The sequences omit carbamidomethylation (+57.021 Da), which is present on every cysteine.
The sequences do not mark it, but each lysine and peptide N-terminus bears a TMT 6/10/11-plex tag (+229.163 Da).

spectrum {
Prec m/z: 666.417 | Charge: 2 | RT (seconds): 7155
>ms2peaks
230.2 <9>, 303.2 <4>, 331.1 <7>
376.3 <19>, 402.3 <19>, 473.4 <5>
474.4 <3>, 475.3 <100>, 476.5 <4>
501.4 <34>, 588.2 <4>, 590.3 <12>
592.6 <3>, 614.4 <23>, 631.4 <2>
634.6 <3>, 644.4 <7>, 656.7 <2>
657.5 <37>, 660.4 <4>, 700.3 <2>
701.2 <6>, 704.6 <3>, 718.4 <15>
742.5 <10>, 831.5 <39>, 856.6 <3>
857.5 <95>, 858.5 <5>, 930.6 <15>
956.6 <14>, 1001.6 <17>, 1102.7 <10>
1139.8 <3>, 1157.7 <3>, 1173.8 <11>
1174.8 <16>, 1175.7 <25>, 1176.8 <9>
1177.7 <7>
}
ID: TAVLQDVK
Est. probability: 99%
Modifications: only the fixed ones; Elemental formula: C54[13C]8H108N12[15N]2O17; Share of listed intensity explained: 78%; Cleavages seen: 7 of 7; Observed mass: 1330.819 Da
Matched peaks:
y2	475.3
b6	857.5
y5	831.5
precursor-18^2	657.5
b3	501.4
b4	614.4
y1	376.3
b2	402.3
y7	1001.6
y4	718.4
y6	930.6
b7	956.6
y3	590.3
b5	742.5
b1	331.1
a3	473.4
b6 13C	858.5
y2 13C	476.5
a1	303.2
y4-18	700.3

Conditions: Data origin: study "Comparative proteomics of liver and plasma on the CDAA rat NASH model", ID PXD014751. Taxonomy: Rattus norvegicus. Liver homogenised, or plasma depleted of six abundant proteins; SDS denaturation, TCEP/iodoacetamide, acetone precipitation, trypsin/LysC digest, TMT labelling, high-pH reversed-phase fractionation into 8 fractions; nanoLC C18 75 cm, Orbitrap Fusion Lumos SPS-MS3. The sample: strain: Han Wistar (RjHan:WI); time: 12 weeks on diet; diet: CDAA and CSAA animals mixed in one TMT plex. Enzymatic digestion was performed using trypsin. MS2 spectra: CID, acquired on Orbitrap Fusion Lumos. Fragment m/z values are accurate only to about 0.5.